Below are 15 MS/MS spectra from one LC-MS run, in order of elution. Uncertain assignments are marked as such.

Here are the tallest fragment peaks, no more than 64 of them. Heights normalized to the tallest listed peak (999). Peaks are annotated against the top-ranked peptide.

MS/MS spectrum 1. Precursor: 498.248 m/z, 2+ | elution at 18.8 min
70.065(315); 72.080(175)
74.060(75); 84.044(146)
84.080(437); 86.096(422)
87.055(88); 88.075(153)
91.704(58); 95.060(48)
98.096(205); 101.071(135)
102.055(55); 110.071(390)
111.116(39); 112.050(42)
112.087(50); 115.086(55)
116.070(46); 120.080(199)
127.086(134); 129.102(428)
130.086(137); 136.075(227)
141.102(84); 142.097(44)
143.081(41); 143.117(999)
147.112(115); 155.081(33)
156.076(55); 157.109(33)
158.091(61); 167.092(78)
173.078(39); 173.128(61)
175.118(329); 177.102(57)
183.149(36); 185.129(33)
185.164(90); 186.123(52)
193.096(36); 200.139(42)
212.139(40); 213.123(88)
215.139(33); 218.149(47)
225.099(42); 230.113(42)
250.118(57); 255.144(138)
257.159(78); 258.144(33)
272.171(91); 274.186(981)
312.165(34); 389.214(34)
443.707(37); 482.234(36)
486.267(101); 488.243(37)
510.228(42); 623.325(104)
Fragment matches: 175.118: y1 +R | 274.186: y2 +V | 389.214: y3 +D | 486.267: y4 +P | 623.325: y5 +H | 312.165: y5²⁺ | 258.144: b2 +(+57.02)-LS | 510.228: b4 +DH | 157.109: y1-H2O | 158.091: y1-NH3 | 257.159: y2-NH3 | 143.117: a1 | 482.234: a4 | 70.065: imm P | 72.080: imm V | 86.096: imm L/I | 110.071: imm H | 112.087: imm R-NH3
Potential peptides:
  (+57.02)-LSDHPDVR (confidence 70%)

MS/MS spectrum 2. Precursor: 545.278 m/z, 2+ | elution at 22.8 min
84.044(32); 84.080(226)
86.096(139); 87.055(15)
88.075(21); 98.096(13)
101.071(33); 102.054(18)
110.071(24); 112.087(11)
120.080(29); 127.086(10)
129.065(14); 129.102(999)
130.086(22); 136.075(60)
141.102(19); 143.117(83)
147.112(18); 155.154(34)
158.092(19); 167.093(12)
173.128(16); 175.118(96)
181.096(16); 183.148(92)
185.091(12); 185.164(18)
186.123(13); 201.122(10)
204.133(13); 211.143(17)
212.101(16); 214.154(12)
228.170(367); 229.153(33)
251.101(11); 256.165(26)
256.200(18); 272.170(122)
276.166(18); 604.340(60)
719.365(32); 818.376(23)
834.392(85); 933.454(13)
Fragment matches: 175.118: y1 +R | 276.166: y2 +T | 604.340: y5 +TNI | 719.365: y6 +D | 834.392: y7 +D | 933.454: y8 +V | 256.165: b2 +(+57.02)-VV | 158.092: y1-NH3 | 129.102: a1 | 228.170: a2 | 86.096: imm L/I | 87.055: imm N | 112.087: imm R-NH3
Potential peptides:
  (+57.02)-VVDDTNITR (confidence 75%)

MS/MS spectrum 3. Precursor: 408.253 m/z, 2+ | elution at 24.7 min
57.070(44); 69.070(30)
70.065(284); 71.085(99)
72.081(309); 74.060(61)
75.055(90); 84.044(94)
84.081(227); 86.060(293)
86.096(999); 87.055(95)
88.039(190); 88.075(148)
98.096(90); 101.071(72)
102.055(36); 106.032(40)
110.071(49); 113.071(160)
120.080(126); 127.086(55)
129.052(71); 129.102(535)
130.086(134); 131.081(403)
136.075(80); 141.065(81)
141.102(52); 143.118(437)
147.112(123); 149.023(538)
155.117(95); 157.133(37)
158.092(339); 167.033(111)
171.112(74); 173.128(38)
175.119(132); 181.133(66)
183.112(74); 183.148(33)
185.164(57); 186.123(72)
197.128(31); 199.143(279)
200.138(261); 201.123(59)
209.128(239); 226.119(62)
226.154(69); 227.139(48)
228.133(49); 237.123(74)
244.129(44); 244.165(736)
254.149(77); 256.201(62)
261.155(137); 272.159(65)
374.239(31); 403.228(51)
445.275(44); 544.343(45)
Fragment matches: 147.112: y1 +K | 261.155: y2 +N | 374.239: y3 +I | 445.275: y4 +A | 544.343: y5 +V | 272.159: b2 +(+57.02)-TI | 129.102: y1-H2O | 130.086: y1-NH3 | 244.129: y2-NH3 | 254.149: b2-H2O | 131.081: a1 | 244.165: a2 | 72.081: imm V | 74.060: imm T | 84.081: imm K-NH3 | 86.096: imm L/I | 87.055: imm N
Potential peptides:
  (+57.02)-TIVAINK (confidence 75%)

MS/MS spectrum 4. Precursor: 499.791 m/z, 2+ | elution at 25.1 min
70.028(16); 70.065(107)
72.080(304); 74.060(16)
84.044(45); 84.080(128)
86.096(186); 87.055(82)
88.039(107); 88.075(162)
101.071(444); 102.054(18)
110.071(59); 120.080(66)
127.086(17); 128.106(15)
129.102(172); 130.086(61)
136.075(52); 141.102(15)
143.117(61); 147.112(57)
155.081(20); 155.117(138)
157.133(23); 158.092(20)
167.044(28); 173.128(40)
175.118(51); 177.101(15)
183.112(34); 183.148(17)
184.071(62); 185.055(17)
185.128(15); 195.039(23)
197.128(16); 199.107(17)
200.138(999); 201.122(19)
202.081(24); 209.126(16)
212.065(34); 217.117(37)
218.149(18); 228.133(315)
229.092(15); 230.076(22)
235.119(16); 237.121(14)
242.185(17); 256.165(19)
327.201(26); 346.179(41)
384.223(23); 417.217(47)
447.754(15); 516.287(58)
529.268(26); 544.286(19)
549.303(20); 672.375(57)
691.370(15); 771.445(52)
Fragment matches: 175.118: y1 +R | 346.179: y4 +GGG | 417.217: y5 +A | 516.287: y6 +V | 672.375: y8 +GV | 771.445: y9 +V | 228.133: b2 +(+57.02)-AV | 327.201: b3 +V | 384.223: b4 +G | 158.092: y1-NH3 | 101.071: a1 | 200.138: a2 | 256.165: int(VVG) | 72.080: imm V
Potential peptides:
  (+57.02)-AVVGVVAGGGR (confidence 70%)

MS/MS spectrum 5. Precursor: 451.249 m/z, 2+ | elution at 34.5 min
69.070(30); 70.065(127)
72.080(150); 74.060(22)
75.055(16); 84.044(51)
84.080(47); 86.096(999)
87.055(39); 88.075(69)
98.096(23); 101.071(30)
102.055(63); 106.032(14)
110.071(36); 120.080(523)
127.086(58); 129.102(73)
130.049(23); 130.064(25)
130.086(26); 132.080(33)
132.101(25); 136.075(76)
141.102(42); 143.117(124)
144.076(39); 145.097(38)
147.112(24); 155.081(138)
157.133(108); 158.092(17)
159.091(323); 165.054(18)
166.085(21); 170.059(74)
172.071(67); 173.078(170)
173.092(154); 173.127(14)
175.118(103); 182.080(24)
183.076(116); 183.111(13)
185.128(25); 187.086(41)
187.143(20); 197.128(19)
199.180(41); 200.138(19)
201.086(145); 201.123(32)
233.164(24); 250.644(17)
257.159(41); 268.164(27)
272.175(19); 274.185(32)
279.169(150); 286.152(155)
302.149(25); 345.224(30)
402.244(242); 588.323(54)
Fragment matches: 175.118: y1 +R | 274.185: y2 +V | 345.224: y3 +A | 402.244: y4 +G | 588.323: y5 +W | 201.086: b2 +EA | 158.092: y1-NH3 | 257.159: y2-NH3 | 286.152: y5-NH3²⁺ | 183.076: b2-H2O | 102.055: a1 | 173.092: a2 | 157.133: int(AI-CO) | 185.128: int(AI) | 72.080: imm V | 84.044: imm E-H2O | 86.096: imm L/I | 159.091: imm W
Potential peptides:
  EAIWGAVR (confidence 99%)
Order not shown by the fragments: E1-A2

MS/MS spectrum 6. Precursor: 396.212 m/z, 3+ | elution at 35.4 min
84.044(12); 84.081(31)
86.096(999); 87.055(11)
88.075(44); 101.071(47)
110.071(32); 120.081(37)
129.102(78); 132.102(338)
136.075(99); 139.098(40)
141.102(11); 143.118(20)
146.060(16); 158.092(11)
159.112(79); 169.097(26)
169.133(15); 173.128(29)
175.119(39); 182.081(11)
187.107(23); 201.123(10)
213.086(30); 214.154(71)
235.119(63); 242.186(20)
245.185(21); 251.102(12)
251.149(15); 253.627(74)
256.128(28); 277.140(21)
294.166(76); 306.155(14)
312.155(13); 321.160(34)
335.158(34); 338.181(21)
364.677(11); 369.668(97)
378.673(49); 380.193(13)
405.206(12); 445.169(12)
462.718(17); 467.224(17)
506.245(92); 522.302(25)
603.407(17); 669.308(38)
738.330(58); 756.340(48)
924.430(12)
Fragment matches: 132.102: y1 +L | 245.185: y2 +L | 294.166: b2 +RH | 506.245: b4 +PD | 253.627: b4²⁺ | 669.308: b5 +Y | 335.158: b5²⁺ | 756.340: b6 +S | 378.673: b6²⁺ | 277.140: b2-NH3 | 187.107: b3-H2O²⁺ | 738.330: b6-H2O | 369.668: b6-H2O²⁺ | 924.430: b8-H2O | 462.718: b8-H2O²⁺ | 173.128: int(SL-CO) | 201.123: int(SL) | 213.086: int(PD) | 235.119: int(HP) | 251.102: int(YS) | 86.096: imm L/I | 110.071: imm H | 136.075: imm Y
Potential peptides:
  RHPDYSVSLL (confidence 99%)
Order not shown by the fragments: R1-H2, P3-D4, V7-S8

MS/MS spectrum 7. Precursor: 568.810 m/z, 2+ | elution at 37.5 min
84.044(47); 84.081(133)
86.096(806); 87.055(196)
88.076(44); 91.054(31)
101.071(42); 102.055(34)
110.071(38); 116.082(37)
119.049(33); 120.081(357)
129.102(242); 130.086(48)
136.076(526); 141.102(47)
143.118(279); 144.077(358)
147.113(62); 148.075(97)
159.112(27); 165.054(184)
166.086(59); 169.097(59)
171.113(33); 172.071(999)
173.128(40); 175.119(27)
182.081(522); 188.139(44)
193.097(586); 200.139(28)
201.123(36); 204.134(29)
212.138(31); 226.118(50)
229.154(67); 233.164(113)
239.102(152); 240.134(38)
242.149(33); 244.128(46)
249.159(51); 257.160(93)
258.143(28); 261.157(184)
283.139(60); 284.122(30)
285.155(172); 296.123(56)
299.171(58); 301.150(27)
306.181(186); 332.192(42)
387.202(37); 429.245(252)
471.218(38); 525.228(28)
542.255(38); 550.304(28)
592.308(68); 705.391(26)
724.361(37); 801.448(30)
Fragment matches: 147.113: y1 +K | 332.192: y3 +GQ | 429.245: y4 +P | 592.308: y5 +Y | 705.391: y6 +L | 171.113: b1 +(+57.02)-I | 129.102: y1-H2O | 130.086: y1-NH3 | 257.160: y2-H2O | 258.143: y2-NH3 | 143.118: a1 | 283.139: int(PGQ) | 84.044: imm Q-NH3 | 84.081: imm K-NH3 | 86.096: imm L/I | 87.055: imm N | 101.071: imm Q | 120.081: imm F | 136.076: imm Y
Potential peptides:
  (+57.02)-IFNLYPGQK (confidence 70%)

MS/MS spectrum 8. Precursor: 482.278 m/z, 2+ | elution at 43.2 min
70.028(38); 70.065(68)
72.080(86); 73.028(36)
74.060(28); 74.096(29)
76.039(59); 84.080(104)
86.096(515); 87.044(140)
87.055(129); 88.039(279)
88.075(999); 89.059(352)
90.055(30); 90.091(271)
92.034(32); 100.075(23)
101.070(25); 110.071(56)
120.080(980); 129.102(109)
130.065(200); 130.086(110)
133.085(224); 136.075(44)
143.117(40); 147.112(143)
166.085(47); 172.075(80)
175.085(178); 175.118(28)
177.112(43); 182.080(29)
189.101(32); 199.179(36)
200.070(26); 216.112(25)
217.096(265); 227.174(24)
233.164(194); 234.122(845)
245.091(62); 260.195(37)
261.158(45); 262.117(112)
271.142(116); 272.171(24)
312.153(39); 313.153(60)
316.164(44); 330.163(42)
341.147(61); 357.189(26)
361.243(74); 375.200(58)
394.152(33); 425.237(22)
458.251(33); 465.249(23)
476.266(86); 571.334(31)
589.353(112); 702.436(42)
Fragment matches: 147.112: y1 +K | 260.195: y2 +L | 361.243: y3 +T | 476.266: y4 +D | 589.353: y5 +L | 702.436: y6 +L | 262.117: b2 +NF | 375.200: b3 +L | 129.102: y1-H2O | 130.086: y1-NH3 | 245.091: b2-NH3 | 357.189: b3-H2O | 87.055: a1 | 234.122: a2 | 199.179: int(LL-CO) | 227.174: int(LL) | 233.164: int(FL-CO) | 261.158: int(FL) | 312.153: int(LDT-H2O) | 330.163: int(LDT) | 74.060: imm T | 84.080: imm K-NH3 | 86.096: imm L/I | 88.039: imm D | 120.080: imm F
Potential peptides:
  NFLLDTLK (confidence 95%)
Order not shown by the fragments: N1-F2

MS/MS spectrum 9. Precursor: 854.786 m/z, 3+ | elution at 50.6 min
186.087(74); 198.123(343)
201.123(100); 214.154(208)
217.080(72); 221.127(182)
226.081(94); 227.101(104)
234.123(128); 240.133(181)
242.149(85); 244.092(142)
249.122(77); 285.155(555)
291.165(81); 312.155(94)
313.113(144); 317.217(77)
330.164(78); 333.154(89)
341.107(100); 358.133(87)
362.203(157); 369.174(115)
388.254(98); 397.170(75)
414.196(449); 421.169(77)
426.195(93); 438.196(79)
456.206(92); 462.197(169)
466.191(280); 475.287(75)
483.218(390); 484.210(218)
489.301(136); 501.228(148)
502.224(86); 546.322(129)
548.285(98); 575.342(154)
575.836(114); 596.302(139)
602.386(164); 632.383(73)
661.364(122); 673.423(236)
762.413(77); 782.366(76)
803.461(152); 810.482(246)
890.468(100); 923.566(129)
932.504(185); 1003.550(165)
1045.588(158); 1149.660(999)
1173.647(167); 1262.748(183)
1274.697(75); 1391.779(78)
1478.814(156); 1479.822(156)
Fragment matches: 317.217: y3 +GLK | 388.254: y4 +A | 489.301: y5 +T | 602.386: y6 +L | 673.423: y7 +A | 810.482: y8 +H | 923.566: y9 +L | 1149.660: y11 +PE | 1262.748: y12 +L | 1391.779: y13 +E | 1478.814: y14 +S | 285.155: b2 +(+57.02)-IN | 414.196: b3 +E | 501.228: b4 +S | 397.170: b3-NH3 | 483.218: b4-H2O | 596.302: b5-H2O | 782.366: b7-NH3 | 186.087: int(GQ) | 201.123: int(SI) | 217.080: int(ES) | 226.081: int(NE-H2O) | 227.101: int(PE) | 242.149: int(AGL) | 244.092: int(NE) | 312.155: int(ESI-H2O) | 330.164: int(ESI) | 358.133: int(GQGD) | 548.285: int(PELHA) | 661.364: int(PELHAL) | 1479.822: y14 13C
Potential peptides:
  (+57.02)-INESIGQGDLSELPELHALTAGLK (confidence 75%)

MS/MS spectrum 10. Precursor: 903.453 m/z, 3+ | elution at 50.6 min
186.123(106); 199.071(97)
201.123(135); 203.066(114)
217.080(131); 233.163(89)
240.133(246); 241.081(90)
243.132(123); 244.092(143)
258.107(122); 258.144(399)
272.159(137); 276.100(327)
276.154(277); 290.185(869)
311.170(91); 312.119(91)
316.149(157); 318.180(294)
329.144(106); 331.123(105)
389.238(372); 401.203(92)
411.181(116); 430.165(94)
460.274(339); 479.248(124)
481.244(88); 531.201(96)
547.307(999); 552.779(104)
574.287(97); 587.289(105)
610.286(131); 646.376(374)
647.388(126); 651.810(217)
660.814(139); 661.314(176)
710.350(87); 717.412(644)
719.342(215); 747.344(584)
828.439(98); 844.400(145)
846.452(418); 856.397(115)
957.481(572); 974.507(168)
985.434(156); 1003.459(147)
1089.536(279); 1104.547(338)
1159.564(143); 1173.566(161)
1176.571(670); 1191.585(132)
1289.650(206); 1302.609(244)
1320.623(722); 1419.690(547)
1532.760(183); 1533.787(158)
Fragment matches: 276.154: y2 +EK | 389.238: y3 +L | 460.274: y4 +A | 547.307: y5 +S | 646.376: y6 +V | 717.412: y7 +A | 846.452: y8 +E | 974.507: y9 +Q | 1089.536: y10 +D | 1176.571: y11 +S | 1289.650: y12 +I | 318.180: b2 +(+57.02)-LF | 481.244: b3 +Y | 610.286: b4 +E | 747.344: b5 +H | 844.400: b6 +P | 957.481: b7 +I | 479.248: b7²⁺ | 1104.547: b8 +F | 552.779: b8²⁺ | 1191.585: b9 +S | 1320.623: b10 +E | 660.814: b10²⁺ | 1419.690: b11 +V | 710.350: b11²⁺ | 1532.760: b12 +I | 258.144: y2-H2O | 828.439: y8-H2O | 1173.566: b9-H2O | 587.289: b9-H2O²⁺ | 1302.609: b10-H2O | 651.810: b10-H2O²⁺ | 290.185: a2 | 199.071: int(SE-H2O) | 201.123: int(IS) | 203.066: int(SD) | 217.080: int(SE) | 243.132: int(LE) | 244.092: int(DQ) | 258.107: int(QE) | 272.159: int(SAL) | 316.149: int(SEV) | 329.144: int(QEA) | 331.123: int(SDQ) | 401.203: int(SALE) | 574.287: int(PIFSE) | 661.314: b10²⁺ 13C
Potential peptides:
  (+57.02)-LFYEHPIFSEVISDQEAVSALEK (confidence 65%)

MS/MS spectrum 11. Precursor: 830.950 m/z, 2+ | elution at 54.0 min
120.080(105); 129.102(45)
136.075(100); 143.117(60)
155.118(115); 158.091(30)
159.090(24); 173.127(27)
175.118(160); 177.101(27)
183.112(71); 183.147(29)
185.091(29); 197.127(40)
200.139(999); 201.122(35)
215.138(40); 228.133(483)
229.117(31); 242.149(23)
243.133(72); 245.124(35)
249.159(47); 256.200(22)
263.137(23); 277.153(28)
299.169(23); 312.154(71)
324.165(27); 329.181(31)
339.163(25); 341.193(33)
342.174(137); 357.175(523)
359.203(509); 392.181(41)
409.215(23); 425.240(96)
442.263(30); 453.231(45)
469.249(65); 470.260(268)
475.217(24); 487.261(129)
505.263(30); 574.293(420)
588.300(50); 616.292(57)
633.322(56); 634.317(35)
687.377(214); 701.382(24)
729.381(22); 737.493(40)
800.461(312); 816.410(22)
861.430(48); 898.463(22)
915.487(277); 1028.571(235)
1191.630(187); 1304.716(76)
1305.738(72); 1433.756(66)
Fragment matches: 175.118: y1 +R | 359.203: y3 +PS | 487.261: y4 +Q | 574.293: y5 +S | 687.377: y6 +L | 800.461: y7 +L | 915.487: y8 +D | 1028.571: y9 +L | 1191.630: y10 +Y | 1304.716: y11 +L | 1433.756: y12 +E | 228.133: b2 +(+57.02)-GL | 357.175: b3 +E | 470.260: b4 +L | 633.322: b5 +Y | 861.430: b7 +LD | 158.091: y1-NH3 | 245.124: y2-NH3 | 341.193: y3-H2O | 342.174: y3-NH3 | 469.249: y4-H2O | 898.463: y8-NH3 | 339.163: b3-H2O | 200.139: a2 | 329.181: a3 | 442.263: a4 | 173.127: int(LS-CO) | 183.112: int(LS-H2O) | 185.091: int(PS) | 201.122: int(LS) | 215.138: int(LE-CO) | 229.117: int(LD) | 243.133: int(LE) | 249.159: int(LY-CO) | 277.153: int(LY) | 392.181: int(YLD) | 505.263: int(LYLD) | 136.075: imm Y
Potential peptides:
  (+57.02)-GLELYLDLLSQPSR (confidence 60%)

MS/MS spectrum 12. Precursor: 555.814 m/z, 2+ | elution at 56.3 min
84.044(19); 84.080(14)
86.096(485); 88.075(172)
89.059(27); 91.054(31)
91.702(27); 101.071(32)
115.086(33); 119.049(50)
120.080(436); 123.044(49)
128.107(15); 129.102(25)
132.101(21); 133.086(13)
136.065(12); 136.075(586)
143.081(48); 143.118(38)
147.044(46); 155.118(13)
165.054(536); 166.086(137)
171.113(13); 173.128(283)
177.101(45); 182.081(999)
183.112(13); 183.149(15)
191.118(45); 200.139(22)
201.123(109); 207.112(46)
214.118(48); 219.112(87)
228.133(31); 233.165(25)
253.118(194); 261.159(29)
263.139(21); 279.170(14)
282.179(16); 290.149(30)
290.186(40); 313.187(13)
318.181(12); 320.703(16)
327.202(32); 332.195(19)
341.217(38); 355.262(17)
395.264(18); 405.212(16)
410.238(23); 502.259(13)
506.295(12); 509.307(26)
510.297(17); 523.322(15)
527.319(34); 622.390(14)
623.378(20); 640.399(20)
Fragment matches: 182.081: y1 +Y | 253.118: y2 +A | 201.123: b2 +TV | 527.319: b5 +VNL | 640.399: b6 +L | 183.112: b2-H2O | 282.179: b3-H2O | 509.307: b5-H2O | 622.390: b6-H2O | 623.378: b6-NH3 | 173.128: a2 | 115.086: int(AA-CO) | 143.081: int(AA) | 191.118: int(FA-CO) | 200.139: int(NL-CO) | 214.118: int(VN) | 219.112: int(FA) | 228.133: int(NL) | 233.165: int(LF-CO) | 261.159: int(LF) | 290.149: int(FAA) | 313.187: int(VVN) | 327.202: int(VNL) | 332.195: int(LFA) | 341.217: int(NLL) | 86.096: imm L/I | 120.080: imm F | 136.075: imm Y
Potential peptides:
  TVVNLLFAAY (confidence 98%)
Order not shown by the fragments: T1-V2, V3-L5, F7-A8

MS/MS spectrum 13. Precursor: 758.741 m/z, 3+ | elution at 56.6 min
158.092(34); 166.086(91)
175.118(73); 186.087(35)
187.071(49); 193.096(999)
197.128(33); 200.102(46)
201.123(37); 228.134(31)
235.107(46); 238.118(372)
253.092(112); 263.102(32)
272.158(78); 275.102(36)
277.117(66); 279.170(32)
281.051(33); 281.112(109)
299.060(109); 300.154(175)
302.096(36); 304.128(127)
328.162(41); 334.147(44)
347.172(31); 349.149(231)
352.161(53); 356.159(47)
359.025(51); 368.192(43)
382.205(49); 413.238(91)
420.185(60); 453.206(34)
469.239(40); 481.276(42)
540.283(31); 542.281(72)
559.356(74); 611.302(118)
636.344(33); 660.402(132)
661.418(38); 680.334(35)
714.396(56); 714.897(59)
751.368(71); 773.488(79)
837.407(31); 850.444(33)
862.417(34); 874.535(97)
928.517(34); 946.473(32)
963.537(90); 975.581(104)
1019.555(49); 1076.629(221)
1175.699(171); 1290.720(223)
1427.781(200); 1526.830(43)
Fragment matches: 175.118: y1 +R | 559.356: y5 | 660.402: y6 +T | 773.488: y7 +L | 874.535: y8 +T | 975.581: y9 +T | 1076.629: y10 +T | 1175.699: y11 +V | 1290.720: y12 +D | 1427.781: y13 +H | 714.396: y13²⁺ | 1526.830: y14 +V | 963.537: y19²⁺ | 349.149: b2 +(+57.02)-YQ | 420.185: b3 +A | 751.368: b14²⁺ | 158.092: y1-NH3 | 193.096: a1 | 186.087: int(AGG) | 200.102: int(QA) | 201.123: int(TV) | 228.134: int(GGL) | 253.092: int(HD) | 272.158: int(GLT) | 352.161: int(VHD) | 453.206: int(TVHD) | 714.897: y13²⁺ 13C
Potential peptides:
  (+57.02)-YQAGGLTVHDVTTTLTSLLAR (confidence 70%)

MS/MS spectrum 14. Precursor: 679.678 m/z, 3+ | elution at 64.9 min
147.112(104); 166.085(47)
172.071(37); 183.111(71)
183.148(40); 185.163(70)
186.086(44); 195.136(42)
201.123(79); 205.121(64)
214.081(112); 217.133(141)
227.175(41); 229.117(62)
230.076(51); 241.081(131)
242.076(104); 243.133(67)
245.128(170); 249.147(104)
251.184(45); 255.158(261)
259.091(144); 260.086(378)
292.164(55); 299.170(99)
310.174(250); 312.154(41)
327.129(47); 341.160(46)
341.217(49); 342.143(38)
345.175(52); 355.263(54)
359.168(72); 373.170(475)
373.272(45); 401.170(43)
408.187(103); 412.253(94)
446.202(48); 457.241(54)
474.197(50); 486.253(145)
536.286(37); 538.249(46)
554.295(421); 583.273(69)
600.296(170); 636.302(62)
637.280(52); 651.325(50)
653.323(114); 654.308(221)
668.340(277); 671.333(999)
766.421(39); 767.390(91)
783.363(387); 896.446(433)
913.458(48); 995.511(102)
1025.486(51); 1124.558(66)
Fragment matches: 147.112: y1 +K | 310.174: y2 +Y | 457.241: y3 +F | 554.295: y4 +P | 668.340: y5 +N | 783.363: y6 +D | 896.446: y7 +I | 995.511: y8 +V | 1124.558: y9 +E | 260.086: b2 +(+57.02)-SD | 373.170: b3 +L | 486.253: b4 +L | 600.296: b5 +N | 671.333: b6 +A | 913.458: b8 +LE | 292.164: y2-H2O | 536.286: y4-H2O | 242.076: b2-H2O | 583.273: b5-NH3 | 653.323: b6-H2O | 654.308: b6-NH3 | 767.390: b7-NH3 | 345.175: a3 | 186.086: int(NA) | 201.123: int(DL-CO) | 217.133: int(PF-CO) | 227.175: int(LL) | 229.117: int(DL) | 230.076: int(DN) | 241.081: int(EE-H2O) | 243.133: int(LE) | 245.128: int(PF) | 259.091: int(EE) | 299.170: int(LNA) | 327.129: int(DNP) | 341.217: int(LLN) | 359.168: int(NPF) | 408.187: int(PFY) | 412.253: int(LLNA) | 474.197: int(DNPF)
Potential peptides:
  (+57.02)-SDLLNALEEVIDNPFYK (confidence 75%)

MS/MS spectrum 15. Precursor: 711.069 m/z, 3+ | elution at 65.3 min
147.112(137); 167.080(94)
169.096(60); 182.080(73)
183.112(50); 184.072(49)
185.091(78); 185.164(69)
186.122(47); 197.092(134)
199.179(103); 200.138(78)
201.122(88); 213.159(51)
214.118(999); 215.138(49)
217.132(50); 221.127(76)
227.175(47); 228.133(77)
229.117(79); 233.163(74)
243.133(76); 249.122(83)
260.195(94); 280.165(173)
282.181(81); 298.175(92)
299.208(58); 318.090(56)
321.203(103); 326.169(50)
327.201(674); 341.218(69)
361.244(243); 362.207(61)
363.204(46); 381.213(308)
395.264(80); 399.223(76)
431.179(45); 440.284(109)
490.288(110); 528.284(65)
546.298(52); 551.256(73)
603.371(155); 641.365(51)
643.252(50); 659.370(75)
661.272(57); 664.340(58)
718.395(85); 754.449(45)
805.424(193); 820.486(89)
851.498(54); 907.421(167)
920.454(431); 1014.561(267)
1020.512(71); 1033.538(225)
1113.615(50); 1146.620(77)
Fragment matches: 147.112: y1 +K | 260.195: y2 +L | 361.244: y3 +T | 490.288: y4 +E | 603.371: y5 +L | 718.395: y6 +D | 805.424: y7 +S | 920.454: y8 +D | 1033.538: y9 +L | 1146.620: y10 +L | 214.118: b2 +VN | 327.201: b3 +I | 440.284: b4 +I | 197.092: b2-NH3 | 820.486: b8-H2O | 186.122: a2 | 299.208: a3 | 167.080: int(PS-H2O) | 183.112: int(SL-H2O) | 185.091: int(PS) | 199.179: int(II-CO) | 200.138: int(NI-CO) | 201.122: int(SL) | 215.138: int(LT) | 221.127: int(TF-CO) | 227.175: int(II) | 228.133: int(NI) | 229.117: int(LD) | 243.133: int(LE) | 249.122: int(TF) | 280.165: int(IPS-H2O) | 298.175: int(IPS) | 318.090: int(DSD) | 341.218: int(NII) | 362.207: int(LTF) | 399.223: int(PSLT) | 431.179: int(LDSD) | 659.370: int(PSLTFL)
Potential peptides:
  VNIIPSLTFLLDSDLETLK (confidence 99%)
Order not shown by the fragments: V1-N2, P5-F9

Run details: Runs compare knockout and wild-type samples across two acquisition batches. The later batch pairs liver and lung samples from individual knockout and wild-type animals; the earlier batch splits samples into H and L groups. The proteins were cleaved with trypsin. Fragmentation by HCD.